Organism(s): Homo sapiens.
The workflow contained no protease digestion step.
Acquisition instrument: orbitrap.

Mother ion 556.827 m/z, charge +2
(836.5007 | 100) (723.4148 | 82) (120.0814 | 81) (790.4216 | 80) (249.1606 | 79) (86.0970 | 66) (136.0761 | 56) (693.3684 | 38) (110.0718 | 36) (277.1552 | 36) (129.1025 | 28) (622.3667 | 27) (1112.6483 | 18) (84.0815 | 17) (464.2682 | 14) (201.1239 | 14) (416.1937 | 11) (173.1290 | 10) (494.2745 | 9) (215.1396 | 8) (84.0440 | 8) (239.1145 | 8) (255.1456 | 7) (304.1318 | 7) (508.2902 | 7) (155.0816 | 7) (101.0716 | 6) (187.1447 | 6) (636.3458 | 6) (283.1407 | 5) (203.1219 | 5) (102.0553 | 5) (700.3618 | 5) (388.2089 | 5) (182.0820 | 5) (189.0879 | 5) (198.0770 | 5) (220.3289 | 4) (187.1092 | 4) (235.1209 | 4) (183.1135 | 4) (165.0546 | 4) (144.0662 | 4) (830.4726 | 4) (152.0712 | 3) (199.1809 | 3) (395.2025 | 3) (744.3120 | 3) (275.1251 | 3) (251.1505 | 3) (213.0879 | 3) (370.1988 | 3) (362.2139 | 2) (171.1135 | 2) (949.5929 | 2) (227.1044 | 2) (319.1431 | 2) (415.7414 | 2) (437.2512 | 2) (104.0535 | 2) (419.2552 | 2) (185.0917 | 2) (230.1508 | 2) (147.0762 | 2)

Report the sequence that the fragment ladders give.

Neutral mass 1111.639 Da (precursor m/z 556.827, 2+).

y ladder (C-terminus first), start = water + proton (19.018):
y1 182.0820: +163.0642 = Y
y3 395.2025: +213.1205 = maybe G + R, or N + V; order not shown
y4 494.2745: +99.0720 = V
y5 622.3667: +128.0922 = K
y6 723.4148: +101.0481 = T
y7 836.5007: +113.0859 = L/I
y8 949.5929: +113.0922 = L/I
Remaining mass between the last y ion and MH+: 163.05 = Y

Result: YLLTKV[gap 213.1205]Y, incomplete where a mass is shown. Leu and Ile weigh the same, so both are written L.

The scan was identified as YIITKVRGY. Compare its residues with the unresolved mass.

Gap 213.1205 -> RG (213.123)
The whole peptide comes to 1111.639 Da, against 1111.639 measured.

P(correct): 99%
Assignments:
y(7): 836.50
y(6): 723.41
a(2): 249.16
immonium L/I: 86.10
immonium Y: 136.08
b(2): 277.16
y(5): 622.37
precursor: 1112.65
immonium K-NH3: 84.08
y(4): 494.27
int(IT): 215.14
int(IT-CO): 187.14
y(1): 182.08
y(3): 395.20
y(6)^2: 362.21
y(8): 949.59
int(TK): 230.15